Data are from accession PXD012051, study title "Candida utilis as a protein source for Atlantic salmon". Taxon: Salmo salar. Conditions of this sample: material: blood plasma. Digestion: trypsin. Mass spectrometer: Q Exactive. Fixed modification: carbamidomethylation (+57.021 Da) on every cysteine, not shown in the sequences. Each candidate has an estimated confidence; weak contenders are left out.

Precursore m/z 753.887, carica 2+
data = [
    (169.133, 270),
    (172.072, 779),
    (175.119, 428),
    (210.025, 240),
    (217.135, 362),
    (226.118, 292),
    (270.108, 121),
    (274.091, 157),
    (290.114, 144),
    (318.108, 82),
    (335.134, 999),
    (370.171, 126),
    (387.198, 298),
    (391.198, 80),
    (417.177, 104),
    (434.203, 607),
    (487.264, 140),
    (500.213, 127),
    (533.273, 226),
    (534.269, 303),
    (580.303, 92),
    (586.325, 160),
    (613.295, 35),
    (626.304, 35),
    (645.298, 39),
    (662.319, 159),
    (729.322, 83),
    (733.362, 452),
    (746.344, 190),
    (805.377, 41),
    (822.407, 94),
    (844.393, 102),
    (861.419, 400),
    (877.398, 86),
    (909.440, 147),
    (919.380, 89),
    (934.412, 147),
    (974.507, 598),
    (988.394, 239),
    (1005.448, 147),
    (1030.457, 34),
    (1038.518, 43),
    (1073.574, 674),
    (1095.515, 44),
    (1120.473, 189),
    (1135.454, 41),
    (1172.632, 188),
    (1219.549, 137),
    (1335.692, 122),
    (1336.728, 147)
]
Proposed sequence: [+43.0058]-QYVVLQAQFPDR
Probability: 90%
Mods: carbamylation on the N-terminus
Chemical formula: C68H103N19O20
Explained intensity: 62%
Bond coverage: 10 of 11
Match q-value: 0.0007
Residues the ladder does not order: P10-D11
Fragment assignments:
* 172.072 = b1
* 175.119 = y1
* 318.108 = b2-NH3
* 335.134 = b2
* 370.171 = y3-NH3
* 387.198 = y3
* 417.177 = b3-NH3
* 434.203 = b3
* 533.273 = b4
* 534.269 = y4
* 645.298 = y5-NH3
* 662.319 = y5
* 733.362 = y6
* 844.393 = y7-NH3
* 861.419 = y7
* 974.507 = y8
* 1073.574 = y9
* 1172.632 = y10
* 1335.692 = y11